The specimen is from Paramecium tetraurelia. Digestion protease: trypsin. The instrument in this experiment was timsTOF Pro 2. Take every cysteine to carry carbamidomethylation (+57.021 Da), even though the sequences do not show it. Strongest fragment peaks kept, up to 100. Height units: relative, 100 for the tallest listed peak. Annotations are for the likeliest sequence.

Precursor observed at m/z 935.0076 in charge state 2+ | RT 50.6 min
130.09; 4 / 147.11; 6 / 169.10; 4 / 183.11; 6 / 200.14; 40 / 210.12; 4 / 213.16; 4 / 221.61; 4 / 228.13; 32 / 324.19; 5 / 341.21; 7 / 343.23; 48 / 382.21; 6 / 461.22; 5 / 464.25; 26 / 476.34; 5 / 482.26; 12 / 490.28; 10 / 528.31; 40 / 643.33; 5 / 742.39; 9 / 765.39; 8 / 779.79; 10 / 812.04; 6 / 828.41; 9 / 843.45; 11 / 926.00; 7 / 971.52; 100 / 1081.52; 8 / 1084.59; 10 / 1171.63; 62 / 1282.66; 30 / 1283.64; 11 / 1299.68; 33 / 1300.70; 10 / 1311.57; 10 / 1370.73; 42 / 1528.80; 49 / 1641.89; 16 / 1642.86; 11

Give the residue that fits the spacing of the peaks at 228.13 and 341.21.
Taking the difference yields 113.08, in agreement with leucine or isoleucine (L/I), residue mass 113.08.

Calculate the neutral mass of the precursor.
1868.001 Da, i.e. (m/z − 1.00728) × 2.

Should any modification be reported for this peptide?
No modification to report.

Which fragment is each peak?
y(1)-NH3 (130.09), y(1) (147.11), a(2) (200.14), b(2)-H2O (210.12), internal-VL (213.16), b(2) (228.13), b(3)-NH3 (324.19), b(3) (341.21), y(3) (343.23), internal-GQPV (382.21), b(5)-NH3 (482.26), y(5) (528.31), y(6) (643.33), y(8) (843.45), p-H2O++ (926.00), y(10) (971.52), y(11) (1084.59), y(12) (1171.63), y(13)-NH3 (1282.66), y(13) (1299.68), y(14) (1370.73), y(16) (1528.80), y(17) (1641.89)

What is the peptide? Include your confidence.
  QVLGTAQSLGATVDGQPVK 0.99

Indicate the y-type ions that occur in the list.
y1, y3, y5, y6, y8, y10, y11, y12, y13, y14, y16 and y17.